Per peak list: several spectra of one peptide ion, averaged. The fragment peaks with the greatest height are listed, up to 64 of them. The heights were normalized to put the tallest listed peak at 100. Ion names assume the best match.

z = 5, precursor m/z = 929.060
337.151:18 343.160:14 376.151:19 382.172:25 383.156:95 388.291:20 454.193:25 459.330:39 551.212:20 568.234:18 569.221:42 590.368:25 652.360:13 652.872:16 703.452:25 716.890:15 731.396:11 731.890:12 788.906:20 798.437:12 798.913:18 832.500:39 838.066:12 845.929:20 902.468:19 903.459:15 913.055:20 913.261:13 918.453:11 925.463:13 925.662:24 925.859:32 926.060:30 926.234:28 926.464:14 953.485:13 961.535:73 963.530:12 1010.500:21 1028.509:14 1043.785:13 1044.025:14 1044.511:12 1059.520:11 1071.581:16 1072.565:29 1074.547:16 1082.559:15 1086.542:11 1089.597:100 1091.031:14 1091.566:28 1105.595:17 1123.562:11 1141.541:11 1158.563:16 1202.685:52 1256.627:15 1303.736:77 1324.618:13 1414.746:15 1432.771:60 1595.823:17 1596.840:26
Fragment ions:
  343.160 int DIN
  382.172 b4-H2O
  383.156 b4-NH3
  388.291 y3
  454.193 b5-NH3
  459.330 y4
  568.234 b6-H2O
  569.221 b6-NH3
  590.368 y5
  652.360 y11(2+)
  652.872 y11(2+) 13C
  703.452 y6
  716.890 y12(2+)
  731.396 b14-H2O(2+)
  731.890 b14-NH3(2+)
  788.906 b15-H2O(2+)
  798.437 y13(2+)
  832.500 y7
  845.929 b16-H2O(2+)
  902.468 b17-H2O(2+)
  903.459 y39(5+)
  925.463 precursor-H2O(5+)
  925.662 precursor-NH3(5+)
  925.859 precursor-NH3(5+) 13C
  926.060 precursor-NH3(5+) 13C2
  953.485 b18-NH3(2+)
  961.535 y8
  1071.581 y9-H2O
  1072.565 y9-NH3
  1089.597 y9
  1091.031 b20-H2O(2+)
  1202.685 y10
  1256.627 b23-NH3(2+)
  1303.736 y11
  1432.771 y12
  1595.823 y13
  1596.840 y13 13C
Match: QGVDADINGLRQVLDNLTM(ox)EKSDLEM(ox)QYETLQEELMALKK
Estimated probability: 90%
Molecular formula: C196H326N52O71S3
Theoretical neutral mass: 4640.2660 Da
Backbone bonds with an ion: 12 of 39
From protein: Keratin, type I cytoskeletal 9 (KRT9, P35527)

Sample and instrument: The sample was taken from Homo sapiens. Precursor fragmentation: HCD.